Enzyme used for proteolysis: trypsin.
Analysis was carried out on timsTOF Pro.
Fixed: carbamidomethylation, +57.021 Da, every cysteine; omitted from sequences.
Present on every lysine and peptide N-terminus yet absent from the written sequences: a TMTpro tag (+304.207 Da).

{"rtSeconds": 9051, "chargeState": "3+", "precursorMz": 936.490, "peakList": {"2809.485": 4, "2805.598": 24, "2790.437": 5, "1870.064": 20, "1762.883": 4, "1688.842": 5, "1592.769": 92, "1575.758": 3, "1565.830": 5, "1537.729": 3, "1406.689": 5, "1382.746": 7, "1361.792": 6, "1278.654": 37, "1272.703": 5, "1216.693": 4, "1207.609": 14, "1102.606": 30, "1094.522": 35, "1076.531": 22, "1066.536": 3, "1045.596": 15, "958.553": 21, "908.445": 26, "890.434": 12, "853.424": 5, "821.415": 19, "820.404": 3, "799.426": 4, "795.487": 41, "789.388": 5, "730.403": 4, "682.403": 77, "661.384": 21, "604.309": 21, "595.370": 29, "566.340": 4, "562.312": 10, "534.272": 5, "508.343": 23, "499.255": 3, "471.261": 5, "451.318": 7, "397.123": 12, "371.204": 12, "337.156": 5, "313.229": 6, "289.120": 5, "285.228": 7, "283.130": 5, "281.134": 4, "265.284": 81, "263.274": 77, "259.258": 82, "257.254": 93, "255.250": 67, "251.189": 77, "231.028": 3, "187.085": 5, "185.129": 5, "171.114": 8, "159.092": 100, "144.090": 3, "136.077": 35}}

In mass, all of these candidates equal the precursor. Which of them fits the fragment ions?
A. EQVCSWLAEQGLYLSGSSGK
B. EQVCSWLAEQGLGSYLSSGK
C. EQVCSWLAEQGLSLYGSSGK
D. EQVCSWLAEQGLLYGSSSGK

Best fit: B
Number of matched b and y ions: 14 for A, 18 for B, 14 for C and 14 for D.

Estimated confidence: 0.99
Explained peaks: {"imm(Y)": 136.077, "imm(W)": 159.092, "int. GL": 171.114, "int. LA": 185.129, "y1": 451.318, "y6-17^2": 471.261, "y2": 508.343, "b2": 562.312, "y3": 595.370, "b3": 661.384, "y4": 682.403, "y5": 795.487, "b4": 821.415, "b5-18": 890.434, "b5": 908.445, "y6": 958.553, "y7": 1045.596, "a6": 1066.536, "b6-18": 1076.531, "b6": 1094.522, "y8": 1102.606, "b7": 1207.609, "y10": 1272.703, "b8": 1278.654, "y11-18": 1382.746, "b11-17": 1575.758, "b11": 1592.769, "b12-17": 1688.842, "b13": 1762.883}